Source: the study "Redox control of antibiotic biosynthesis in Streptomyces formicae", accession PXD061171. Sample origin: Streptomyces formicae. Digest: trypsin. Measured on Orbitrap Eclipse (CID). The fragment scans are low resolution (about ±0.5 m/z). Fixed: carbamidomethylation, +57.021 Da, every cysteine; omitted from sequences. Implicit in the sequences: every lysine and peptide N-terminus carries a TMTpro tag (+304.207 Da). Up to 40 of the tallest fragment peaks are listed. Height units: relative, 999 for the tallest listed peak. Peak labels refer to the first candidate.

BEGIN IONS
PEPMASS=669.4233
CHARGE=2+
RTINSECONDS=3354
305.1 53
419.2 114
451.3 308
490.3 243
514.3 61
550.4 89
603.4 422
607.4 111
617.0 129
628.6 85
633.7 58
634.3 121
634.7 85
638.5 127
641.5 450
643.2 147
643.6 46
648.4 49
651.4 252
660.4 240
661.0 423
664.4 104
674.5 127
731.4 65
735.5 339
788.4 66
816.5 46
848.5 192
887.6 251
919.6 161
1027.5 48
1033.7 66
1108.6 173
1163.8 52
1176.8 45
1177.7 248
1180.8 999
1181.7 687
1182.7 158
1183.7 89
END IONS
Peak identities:
451.3: y1 +K
550.4: y2 +V
607.4: y3 +G
664.4: y4 +G
735.5: y5 +A
848.5: y6 +L
919.6: y7 +A
419.2: b1 +N
490.3: b2 +A
603.4: b3 +L
674.5: b4 +A
731.4: b5 +G
788.4: b6 +G
887.6: b7 +V
660.4: prec-H2O 2+
Ranked matches:
1. NALAGGVK, firm, 99%
Elemental formula: C47[13C]14H106N12[15N]4O16
Precursor error: -0.2 ppm
Matched intensity: 38%
Bond coverage: 7 of 7
Measured neutral mass: 1336.832 Da